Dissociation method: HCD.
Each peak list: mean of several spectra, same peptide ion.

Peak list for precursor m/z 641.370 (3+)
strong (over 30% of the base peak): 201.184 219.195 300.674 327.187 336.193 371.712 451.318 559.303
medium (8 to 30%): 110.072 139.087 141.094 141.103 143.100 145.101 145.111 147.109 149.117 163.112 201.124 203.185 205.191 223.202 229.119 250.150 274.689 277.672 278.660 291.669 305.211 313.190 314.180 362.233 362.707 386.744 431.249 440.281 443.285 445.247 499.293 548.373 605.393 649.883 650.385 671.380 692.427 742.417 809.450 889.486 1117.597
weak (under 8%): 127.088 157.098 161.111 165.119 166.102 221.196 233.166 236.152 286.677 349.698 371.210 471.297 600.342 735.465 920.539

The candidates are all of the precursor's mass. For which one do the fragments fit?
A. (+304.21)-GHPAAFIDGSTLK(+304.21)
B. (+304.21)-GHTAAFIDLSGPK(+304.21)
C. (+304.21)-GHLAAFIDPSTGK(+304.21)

(+304.21)-GHTAAFIDLSGPK(+304.21), labeled B.

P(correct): 0.99
Interpreted peaks: Imm-H 110.072 | internal-LS 201.124 | internal-ID 229.119 | b2^2 250.150 | y2^2 274.689 | b3-H2O^2 291.669 | b3^2 300.674 | tag ion 305.211 | b4-H2O^2 327.187 | b4^2 336.193 | b1 362.233 | b5-H2O^2 362.707 | b5^2 371.712 | b6^2 445.247 | y1 451.318 | a2 471.297 | b2 499.293 | y2 548.373 | b8^2 559.303 | b3 600.342 | y3 605.393 | b4 671.380 | y4 692.427 | b5 742.417 | b6 889.486 | y6 920.539 | b8 1117.597